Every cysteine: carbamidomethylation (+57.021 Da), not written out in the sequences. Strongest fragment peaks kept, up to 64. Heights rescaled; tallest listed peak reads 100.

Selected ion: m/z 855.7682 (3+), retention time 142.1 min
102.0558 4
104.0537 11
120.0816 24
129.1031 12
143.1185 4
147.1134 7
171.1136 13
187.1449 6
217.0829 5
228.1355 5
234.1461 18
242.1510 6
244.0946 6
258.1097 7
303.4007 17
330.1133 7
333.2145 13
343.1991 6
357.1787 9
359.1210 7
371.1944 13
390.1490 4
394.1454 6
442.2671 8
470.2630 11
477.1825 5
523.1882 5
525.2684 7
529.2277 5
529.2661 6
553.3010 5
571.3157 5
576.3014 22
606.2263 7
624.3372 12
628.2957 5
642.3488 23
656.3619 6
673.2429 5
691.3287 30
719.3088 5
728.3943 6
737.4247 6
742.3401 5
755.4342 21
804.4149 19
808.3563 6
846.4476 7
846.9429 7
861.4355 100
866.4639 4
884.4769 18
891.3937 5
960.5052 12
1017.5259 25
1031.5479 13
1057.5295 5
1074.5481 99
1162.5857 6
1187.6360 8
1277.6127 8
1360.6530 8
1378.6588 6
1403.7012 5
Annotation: y1+ 147.11 | y2+ 234.15 | y3+ 333.21 | y5+ 576.30 | y6+ 691.33 | y7+ 804.41 | y8+ 861.44 | y9+ 960.51 | y10+ 1017.53 | y11+ 1074.55 | y12+ 1187.64 | y14+ 1403.70 | b2+ 171.11 | b3+ 242.15 | b4+ 371.19 | b5+ 470.26 | b6+ 571.32 | b7+ 642.35 | b8+ 755.43 | b9+ 884.48 | b10+ 1031.55 | b11+ 1162.59 | b12+ 1277.61 | b13+ 1378.66 | y1-H2O+ 129.10 | y11-NH3+ 1057.53 | y11-NH3++ 529.27 | b6-H2O+ 553.30 | b7-H2O+ 624.34 | b8-H2O+ 737.42 | b9-H2O+ 866.46 | b13-H2O+ 1360.65 | a2+ 143.12 | a4+ 343.20 | a5+ 442.27 | int. DT 217.08 | int. IGG 228.14 | int. NE 244.09 | int. GAE 258.11 | int. GAEV 357.18 | int. DNE 359.12 | int. FMD 394.15 | int. EFMD 523.19 | Imm-E 102.06 | Imm-M 104.05 | Imm-F 120.08
Top hit: LGAEVTAIEFMDTIGGVGIDNEVSK [very strong, 99%]
Modifications: none | Share of listed intensity explained: 85% | Bonds covered: 22 of 24 | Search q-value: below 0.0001 | Protein match: Dihydrolipoyl dehydrogenase (Dld, Q9VVL7) | Residues: 231-255 | Observed mass: 2564.283 Da | Order not fixed by the main ion series: L1-G2, N21-E22

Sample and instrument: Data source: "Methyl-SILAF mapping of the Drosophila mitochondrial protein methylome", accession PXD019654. The sample originates from Drosophila melanogaster. Digestion enzyme: trypsin. How were the ions fragmented? By HCD.